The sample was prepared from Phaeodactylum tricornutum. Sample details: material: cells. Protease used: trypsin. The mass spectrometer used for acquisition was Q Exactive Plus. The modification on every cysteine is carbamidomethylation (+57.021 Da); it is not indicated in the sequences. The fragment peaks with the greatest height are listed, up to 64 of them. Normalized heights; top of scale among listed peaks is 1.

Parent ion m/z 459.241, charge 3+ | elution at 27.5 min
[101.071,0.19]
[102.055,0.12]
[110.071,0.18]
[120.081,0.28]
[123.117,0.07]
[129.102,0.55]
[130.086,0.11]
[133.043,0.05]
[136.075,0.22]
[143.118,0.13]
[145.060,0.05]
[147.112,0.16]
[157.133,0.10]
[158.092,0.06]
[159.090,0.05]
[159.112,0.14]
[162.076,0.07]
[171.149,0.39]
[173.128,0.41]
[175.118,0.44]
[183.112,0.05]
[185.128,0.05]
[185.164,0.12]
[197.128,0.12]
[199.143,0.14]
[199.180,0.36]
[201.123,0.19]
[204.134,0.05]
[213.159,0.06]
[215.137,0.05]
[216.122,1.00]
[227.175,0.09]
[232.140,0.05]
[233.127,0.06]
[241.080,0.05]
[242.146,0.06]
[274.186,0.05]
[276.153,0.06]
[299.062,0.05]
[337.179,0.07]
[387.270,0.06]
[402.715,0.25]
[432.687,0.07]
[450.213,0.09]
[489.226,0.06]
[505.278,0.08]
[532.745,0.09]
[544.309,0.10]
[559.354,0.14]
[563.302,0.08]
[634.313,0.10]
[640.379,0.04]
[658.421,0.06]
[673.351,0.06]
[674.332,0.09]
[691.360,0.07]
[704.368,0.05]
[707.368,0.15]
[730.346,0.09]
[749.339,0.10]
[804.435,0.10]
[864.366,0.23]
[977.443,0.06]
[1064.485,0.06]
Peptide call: VVLSIDDESKDR (confidence 99%)
PTMs: none | Molecular formula: C57H98N16O23 | Calculated monoisotopic mass: 1374.6991 Da | Species: Phaeodactylum tricornutum | Residues whose order the peaks leave open: E8-D11
Fragment assignments: 102.055 (immonium E), 158.092 (y1-NH3), 171.149 (a2), 175.118 (y1), 199.143 (b2), 432.687 (y7 2+), 489.226 (y8 2+), 532.745 (y9 2+), 634.313 (y5), 749.339 (y6), 864.366 (y7), 977.443 (y8), 1064.485 (y9)